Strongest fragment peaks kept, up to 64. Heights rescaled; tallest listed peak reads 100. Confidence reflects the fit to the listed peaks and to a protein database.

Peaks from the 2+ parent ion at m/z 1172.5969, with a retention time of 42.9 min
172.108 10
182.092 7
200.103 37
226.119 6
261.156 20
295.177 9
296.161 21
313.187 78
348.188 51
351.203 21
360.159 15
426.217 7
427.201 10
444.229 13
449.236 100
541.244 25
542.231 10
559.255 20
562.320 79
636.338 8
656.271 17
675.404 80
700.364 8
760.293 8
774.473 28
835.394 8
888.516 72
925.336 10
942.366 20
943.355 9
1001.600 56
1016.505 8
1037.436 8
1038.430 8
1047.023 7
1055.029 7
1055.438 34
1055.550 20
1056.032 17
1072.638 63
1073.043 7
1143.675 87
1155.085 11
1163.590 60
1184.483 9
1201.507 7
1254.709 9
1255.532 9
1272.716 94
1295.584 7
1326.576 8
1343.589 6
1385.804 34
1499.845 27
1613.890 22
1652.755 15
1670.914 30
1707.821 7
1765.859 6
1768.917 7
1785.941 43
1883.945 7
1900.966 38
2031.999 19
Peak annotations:
| m/z | ion |
|---|---|
| 261.156 | y2 +NK |
| 348.188 | y3 +S |
| 449.236 | y4 +T |
| 562.320 | y5 +L |
| 675.404 | y6 +L |
| 774.473 | y7 +V |
| 888.516 | y8 +N |
| 1001.600 | y9 +L |
| 1072.638 | y10 +A |
| 1143.675 | y11 +A |
| 1272.716 | y12 +E |
| 1385.804 | y13 +L |
| 1499.845 | y14 +N |
| 1613.890 | y15 +N |
| 1670.914 | y16 +G |
| 1785.941 | y17 +N[Deamidated] |
| 1900.966 | y18 +D |
| 2031.999 | y19 +M |
| 1016.505 | y19 2+ |
| 1073.043 | y20 2+ +L |
| 200.103 | b2 +QA |
| 313.187 | b3 +L |
| 444.229 | b4 +M |
| 559.255 | b5 +D |
| 1201.507 | b11 |
| 1343.589 | b13 +AA |
| 1254.709 | y12-H2O |
| 1768.917 | y17-NH3 |
| 1883.945 | y18-NH3 |
| 182.092 | b2-H2O |
| 295.177 | b3-H2O |
| 296.161 | b3-NH3 |
| 426.217 | b4-H2O |
| 427.201 | b4-NH3 |
| 541.244 | b5-H2O |
| 542.231 | b5-NH3 |
| 656.271 | b6-H2O |
| 942.366 | b9-NH3 |
| 1055.438 | b10-NH3 |
| 1184.483 | b11-NH3 |
| 1255.532 | b12-NH3 |
| 1326.576 | b13-NH3 |
| 1652.755 | b16-NH3 |
| 1765.859 | b17-NH3 |
| 172.108 | a2 |
| 1163.590 | precursor-H2O 2+ |
| 360.159 | internal LMD |
Peptide call: QALMDN[Deamidated]GNNLEAALNVLLTSNK
Conf.: 0.99
Alternative assignments: none found
Molecular formula: C98H166N28O36S
Mass error: +2.2 ppm
Bond coverage: 19 of 21
Protein: Tudor domain-containing protein 3 (TDRD3, Q9H7E2)
Taxon: Homo sapiens
Observed mass: 2343.179 Da

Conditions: Species sampled: Homo sapiens. Experimental condition: strain: HEK293T; material: cells; treatment: control immunoprecipitation. Proteolysis was carried out with trypsin. The fragmentation method was HCD.